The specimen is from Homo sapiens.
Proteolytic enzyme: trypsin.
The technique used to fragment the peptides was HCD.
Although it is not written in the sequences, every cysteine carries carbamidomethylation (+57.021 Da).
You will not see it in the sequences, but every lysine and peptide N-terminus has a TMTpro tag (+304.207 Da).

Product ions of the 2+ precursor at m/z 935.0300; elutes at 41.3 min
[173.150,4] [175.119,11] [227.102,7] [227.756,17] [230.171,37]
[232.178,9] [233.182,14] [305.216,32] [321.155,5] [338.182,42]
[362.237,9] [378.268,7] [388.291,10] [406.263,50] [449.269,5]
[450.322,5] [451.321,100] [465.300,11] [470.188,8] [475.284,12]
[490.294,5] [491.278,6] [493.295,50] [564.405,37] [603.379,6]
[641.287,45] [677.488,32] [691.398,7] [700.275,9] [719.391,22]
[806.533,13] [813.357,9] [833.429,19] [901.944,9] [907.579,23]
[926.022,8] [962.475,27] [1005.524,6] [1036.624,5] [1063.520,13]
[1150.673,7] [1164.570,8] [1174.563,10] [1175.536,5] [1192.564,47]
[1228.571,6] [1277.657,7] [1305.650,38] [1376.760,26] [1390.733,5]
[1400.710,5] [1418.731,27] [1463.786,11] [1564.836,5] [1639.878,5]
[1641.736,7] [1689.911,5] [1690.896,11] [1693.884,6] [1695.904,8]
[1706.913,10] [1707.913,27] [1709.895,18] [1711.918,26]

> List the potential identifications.
TSPENETELIK, 0.99

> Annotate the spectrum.
451.32  y1
564.41  y2
677.49  y3
806.53  y4
907.58  y5
1036.62  y6
1150.67  y7
1376.76  y9
1463.79  y10
406.26  b1
493.30  b2
719.39  b4
833.43  b5
962.48  b6
1063.52  b7
1192.56  b8
1305.65  b9
1418.73  b10
475.28  b2-H2O
1174.56  b8-H2O
1175.54  b8-NH3
1400.71  b10-H2O
378.27  a1
465.30  a2
691.40  a4
1164.57  a8
1277.66  a9
1390.73  a10
926.02  parent-H2O 2+
227.10  internal PE
470.19  internal PENE
700.28  internal PENETE
305.22  tag ion

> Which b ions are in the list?
b1, b2, b4, b5, b6, b7, b8, b9 and b10.

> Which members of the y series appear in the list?
y1, y2, y3, y4, y5, y6, y7, y9 and y10.

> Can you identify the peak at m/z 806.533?
The annotation at m/z 806.533 is y4, which stands for the last 4 residues (ELIK), charge 1+.